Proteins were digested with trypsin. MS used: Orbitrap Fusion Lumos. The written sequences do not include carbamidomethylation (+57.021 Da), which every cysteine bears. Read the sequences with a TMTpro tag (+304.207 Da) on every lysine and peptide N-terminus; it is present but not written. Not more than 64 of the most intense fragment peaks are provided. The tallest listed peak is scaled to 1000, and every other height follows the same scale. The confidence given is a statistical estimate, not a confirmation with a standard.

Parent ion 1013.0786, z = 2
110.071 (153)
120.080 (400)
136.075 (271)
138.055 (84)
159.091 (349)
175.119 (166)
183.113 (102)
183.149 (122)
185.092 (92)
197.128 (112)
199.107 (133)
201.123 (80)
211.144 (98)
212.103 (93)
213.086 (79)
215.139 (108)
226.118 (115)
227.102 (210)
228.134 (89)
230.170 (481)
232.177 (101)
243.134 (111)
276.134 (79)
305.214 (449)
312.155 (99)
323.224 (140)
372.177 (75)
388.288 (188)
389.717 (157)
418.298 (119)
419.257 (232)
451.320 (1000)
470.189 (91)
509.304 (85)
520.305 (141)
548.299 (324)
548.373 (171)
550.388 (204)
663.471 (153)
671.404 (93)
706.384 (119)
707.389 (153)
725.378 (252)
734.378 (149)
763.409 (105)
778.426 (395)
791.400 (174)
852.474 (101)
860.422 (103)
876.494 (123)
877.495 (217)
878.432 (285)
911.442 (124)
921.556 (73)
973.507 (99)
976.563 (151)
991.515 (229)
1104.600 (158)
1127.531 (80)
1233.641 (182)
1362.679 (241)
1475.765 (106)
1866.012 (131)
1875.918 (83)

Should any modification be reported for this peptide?
No modification to report.

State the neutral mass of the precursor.
The value is 2024.143 Da, the product of (m/z − 1.00728) and 2.

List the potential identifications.
NEWGSLLEELVK
How sure: 99%
Lower-ranked matches: none in contention

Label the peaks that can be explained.
ion	m/z
y1	451.32
y2	550.39
y3	663.47
y5	921.56
b1	419.26
b2	548.30
b3	734.38
b4	791.40
b5	878.43
b6	991.52
b7	1104.60
b8	1233.64
b9	1362.68
b10	1475.77
b5-H2O	860.42
b6-H2O	973.51
a2	520.31
a3	706.38
a4	763.41
internal-LEE	372.18
W immonium	159.09
tag ion	305.21

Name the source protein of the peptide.
ATP-dependent 6-phosphofructokinase, liver type (Pfkl, P12382), residues 130 to 141.

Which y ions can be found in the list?
y1, y2, y3 and y5.

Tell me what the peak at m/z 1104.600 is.
The annotation at m/z 1104.600 is b7, which stands for the first 7 residues (NEWGSLL), charge 1+.

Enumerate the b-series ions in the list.
b1, b2, b3, b4, b5, b6, b7, b8, b9 and b10.